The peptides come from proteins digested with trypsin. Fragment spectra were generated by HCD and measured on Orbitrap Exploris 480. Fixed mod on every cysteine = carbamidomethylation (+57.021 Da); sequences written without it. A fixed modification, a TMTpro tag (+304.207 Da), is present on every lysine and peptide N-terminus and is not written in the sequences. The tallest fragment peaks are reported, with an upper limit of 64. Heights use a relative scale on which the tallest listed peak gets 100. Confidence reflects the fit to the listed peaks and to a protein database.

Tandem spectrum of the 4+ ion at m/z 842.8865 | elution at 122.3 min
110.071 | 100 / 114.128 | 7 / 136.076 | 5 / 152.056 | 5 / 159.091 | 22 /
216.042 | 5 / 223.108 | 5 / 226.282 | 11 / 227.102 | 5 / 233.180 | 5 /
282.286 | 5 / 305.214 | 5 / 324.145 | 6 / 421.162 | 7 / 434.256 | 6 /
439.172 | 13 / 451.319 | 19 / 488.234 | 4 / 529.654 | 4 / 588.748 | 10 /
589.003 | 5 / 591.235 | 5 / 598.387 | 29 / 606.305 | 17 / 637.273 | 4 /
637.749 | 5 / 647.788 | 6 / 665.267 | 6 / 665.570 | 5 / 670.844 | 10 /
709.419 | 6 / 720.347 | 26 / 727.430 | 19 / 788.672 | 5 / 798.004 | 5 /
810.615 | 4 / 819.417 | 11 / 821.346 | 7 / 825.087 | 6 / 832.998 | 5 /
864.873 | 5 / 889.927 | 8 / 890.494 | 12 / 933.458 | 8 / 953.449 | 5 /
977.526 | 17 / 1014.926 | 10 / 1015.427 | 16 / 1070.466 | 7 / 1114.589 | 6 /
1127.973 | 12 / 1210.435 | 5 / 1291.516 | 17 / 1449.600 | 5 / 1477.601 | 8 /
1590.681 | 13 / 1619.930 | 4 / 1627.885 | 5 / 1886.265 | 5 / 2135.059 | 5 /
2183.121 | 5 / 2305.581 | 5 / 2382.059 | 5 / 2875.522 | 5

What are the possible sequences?
- EGDNVNY[+79.9663]DWIHWDPEHSYEFK	near certain, 99%

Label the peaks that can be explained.
immonium H 110.071, immonium Y 136.076, immonium W 159.091, immonium Y(ph) 216.042, int(PE) 227.102, tag ion 305.214, int(HW) 324.145, b1 434.256, int(HWD) 439.172, y1 451.319, y2 598.387, b3 606.305, y8++ 670.844, y3-H2O 709.419, b4 720.347, y3 727.430, b16+++ 798.004, b5 819.417, y11++ 889.927, y4 890.494, b6 933.458, y5 977.526, b13++ 1014.926, b13++ M+1 1015.427, y6 1114.589, b15++ 1127.973, b8 1291.516, a9 1449.600, b9 1477.601, b10 1590.681

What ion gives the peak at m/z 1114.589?
m/z 1114.589 is y6: the last 6 residues (HSYEFK), charge 1+.

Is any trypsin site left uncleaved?
It has none.

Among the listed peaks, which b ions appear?
b1, b3, b4, b5, b6, b8, b9, b10, b13, b15 and b16.

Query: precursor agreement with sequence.
Theory gives m/z 842.8850; the error is then +1.8 ppm.